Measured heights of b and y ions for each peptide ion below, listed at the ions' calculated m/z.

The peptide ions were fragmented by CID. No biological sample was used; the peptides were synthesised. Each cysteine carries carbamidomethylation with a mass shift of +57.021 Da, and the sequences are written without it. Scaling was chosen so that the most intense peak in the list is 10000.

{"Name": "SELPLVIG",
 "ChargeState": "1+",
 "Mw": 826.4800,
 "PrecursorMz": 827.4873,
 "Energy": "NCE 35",
 "peaks": [[639.371, 10000, "b6"], [752.455, 9800, "b7"], [498.329, 2700, "y5"], [611.413, 1500, "y6"], [540.303, 800, "b5"], [427.219, 100, "b4"]]}

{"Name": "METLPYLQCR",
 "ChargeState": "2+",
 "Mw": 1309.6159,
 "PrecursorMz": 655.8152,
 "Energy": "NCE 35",
 "peaks": [[836.408, 10000, "y6"], [475.222, 1500, "b4"], [362.138, 1200, "b3"], [1050.540, 1200, "y8"], [261.090, 700, "b2"], [418.708, 700, "y6²⁺"], [949.492, 700, "y7"], [463.208, 600, "y3"], [739.356, 400, "y5"], [335.150, 300, "y2"], [525.774, 300, "y8²⁺"], [576.292, 300, "y4"], [848.422, 300, "b7"], [590.295, 200, "y9²⁺"], [572.275, 100, "b5"], [735.338, 100, "b6"]]}

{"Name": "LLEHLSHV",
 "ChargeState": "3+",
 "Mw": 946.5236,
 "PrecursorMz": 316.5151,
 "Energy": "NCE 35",
 "peaks": [[417.727, 10000, "y7²⁺"], [361.185, 8198, "y6²⁺"], [227.175, 1400, "b2"], [415.730, 1300, "b7²⁺"], [296.664, 600, "y5²⁺"], [455.261, 500, "y4"], [228.134, 400, "y4²⁺"], [247.142, 400, "b4²⁺"], [255.145, 300, "y2"], [342.177, 300, "y3"], [118.086, 200, "y1"], [493.277, 200, "b4"], [592.320, 100, "y5"]]}

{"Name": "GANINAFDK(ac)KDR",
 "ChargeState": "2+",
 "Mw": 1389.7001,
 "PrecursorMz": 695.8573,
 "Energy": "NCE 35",
 "peaks": [[1035.522, 10000, "y8"], [850.442, 5698, "y6"], [588.346, 5000, "y4"], [921.479, 4800, "y7"], [631.828, 3701, "y10²⁺"], [574.807, 3000, "y9²⁺"], [518.265, 2300, "y8²⁺"], [1216.596, 2000, "b11"], [703.373, 1899, "y5"], [243.109, 1200, "b3"], [803.368, 1200, "b8"], [541.273, 1100, "b6"], [290.146, 900, "y2"], [688.341, 900, "b7"], [667.347, 800, "y11²⁺"], [356.193, 700, "b4"], [418.241, 600, "y3"], [1148.606, 600, "y9"], [470.236, 400, "b5"], [973.474, 400, "b9"], [461.243, 300, "y7²⁺"], [1101.569, 300, "b10"], [608.801, 200, "b11²⁺"], [551.288, 100, "b10²⁺"], [1262.649, 100, "y10"]]}

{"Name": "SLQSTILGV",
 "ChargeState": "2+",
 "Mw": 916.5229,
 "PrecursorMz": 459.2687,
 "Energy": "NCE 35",
 "peaks": [[401.276, 10000, "y4"], [743.430, 3999, "b7"], [288.192, 3455, "y3"], [630.346, 3274, "b6"], [517.262, 2910, "b5"], [800.451, 2910, "b8"], [717.414, 2546, "y7"], [175.108, 2181, "y2"], [416.214, 2181, "b4"], [589.356, 1818, "y6"], [201.123, 1637, "b2"], [329.182, 1637, "b3"], [502.324, 728, "y5"]]}

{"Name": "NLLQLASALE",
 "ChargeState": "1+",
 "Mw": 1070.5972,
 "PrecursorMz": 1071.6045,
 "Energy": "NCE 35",
 "peaks": [[924.551, 10000, "b9"], [811.467, 5298, "b8"], [653.398, 1400, "b6"], [740.430, 1000, "b7"], [582.361, 600, "b5"], [731.393, 500, "y7"], [844.477, 400, "y8"], [603.335, 100, "y6"]]}

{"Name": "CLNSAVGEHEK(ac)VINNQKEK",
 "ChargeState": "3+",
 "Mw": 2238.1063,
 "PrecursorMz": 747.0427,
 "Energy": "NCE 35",
 "peaks": [[983.503, 10000, "y17²⁺"], [847.447, 3401, "y14²⁺"], [926.482, 3101, "y16²⁺"], [797.913, 2300, "y13²⁺"], [882.966, 2200, "y15²⁺"], [274.122, 500, "b2"], [704.881, 500, "y11²⁺"], [388.165, 400, "b3"], [683.825, 400, "b12²⁺"], [873.479, 400, "y7"], [546.234, 300, "b5"], [636.351, 300, "y10²⁺"], [645.302, 300, "b6"], [760.395, 300, "y6"], [1047.008, 300, "b18²⁺"], [475.197, 200, "b4"], [486.777, 200, "y8²⁺"], [571.830, 200, "y9²⁺"], [634.290, 200, "b11²⁺"], [646.352, 200, "y5"], [702.324, 200, "b7"], [769.402, 200, "y12²⁺"], [918.439, 200, "b16²⁺"], [972.547, 200, "y8"], [1040.045, 200, "y18²⁺"], [484.716, 100, "b9²⁺"], [1142.653, 100, "y9"]]}

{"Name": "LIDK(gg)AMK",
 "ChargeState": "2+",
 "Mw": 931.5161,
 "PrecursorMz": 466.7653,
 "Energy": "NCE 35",
 "peaks": [[706.355, 10000, "y5"], [227.175, 1801, "b2"], [410.223, 1300, "y6²⁺"], [786.418, 1300, "b6"], [591.328, 1000, "y4"], [655.377, 800, "b5"], [819.439, 700, "y6"], [278.153, 600, "y2"], [342.202, 500, "b3"], [349.190, 500, "y3"], [584.340, 400, "b4"], [147.113, 300, "y1"], [353.681, 100, "y5²⁺"]]}

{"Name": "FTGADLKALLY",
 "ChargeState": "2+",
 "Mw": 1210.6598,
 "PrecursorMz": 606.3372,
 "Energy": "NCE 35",
 "peaks": [[1030.593, 10000, "b10"], [917.509, 9102, "b9"], [515.800, 8501, "b10²⁺"], [963.551, 6699, "y9"], [295.165, 5498, "y2"], [182.081, 3101, "y1"], [835.492, 3000, "y7"], [249.123, 2600, "b2"], [492.209, 2000, "b5"], [720.465, 1801, "y6"], [459.258, 1500, "b9²⁺"], [377.182, 1300, "b4"], [532.803, 1200, "y10²⁺"], [733.388, 1200, "b7"], [906.529, 800, "y8"], [408.249, 700, "y3"], [804.425, 700, "b8"], [479.286, 500, "y4"], [482.279, 500, "y9²⁺"], [306.145, 400, "b3"], [1064.599, 300, "y10"], [418.250, 200, "y7²⁺"], [402.716, 100, "b8²⁺"]]}